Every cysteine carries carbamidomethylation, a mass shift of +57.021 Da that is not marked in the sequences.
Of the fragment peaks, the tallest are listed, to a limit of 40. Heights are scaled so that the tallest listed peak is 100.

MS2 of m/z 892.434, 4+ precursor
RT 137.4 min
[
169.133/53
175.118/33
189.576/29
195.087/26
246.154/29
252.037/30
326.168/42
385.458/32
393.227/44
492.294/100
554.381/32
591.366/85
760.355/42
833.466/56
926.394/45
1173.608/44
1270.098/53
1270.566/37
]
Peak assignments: 175.118 [y1 +R] | 246.154 [y2 +A] | 393.227 [y3 +F] | 492.294 [y4 +V] | 591.366 [y5 +V] | 833.466 [y7 +NQ] | 1173.608 [y10 +PNE] | 760.355 [b6]
First choice: FSQM[+15.9949]LHPIFEEASDVIKEEFPNENQVVFAR
Est. probability: 90%
PTMs: oxidation on M4
Matched intensity: 53%
Bond coverage: 8 of 29
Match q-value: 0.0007

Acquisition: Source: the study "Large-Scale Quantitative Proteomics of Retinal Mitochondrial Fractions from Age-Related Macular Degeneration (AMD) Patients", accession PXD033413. Taxonomy: Homo sapiens. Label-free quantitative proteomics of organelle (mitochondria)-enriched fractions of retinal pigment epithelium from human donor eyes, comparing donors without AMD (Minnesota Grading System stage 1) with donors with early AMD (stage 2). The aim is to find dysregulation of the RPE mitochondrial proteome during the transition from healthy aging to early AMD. Experimental condition: material: retinal pigment epithelium, organelle-enriched fraction; clinical group: no AMD (Minnesota Grading System stage 1). Digestion enzyme: trypsin. The spectra were recorded on Orbitrap Fusion Lumos.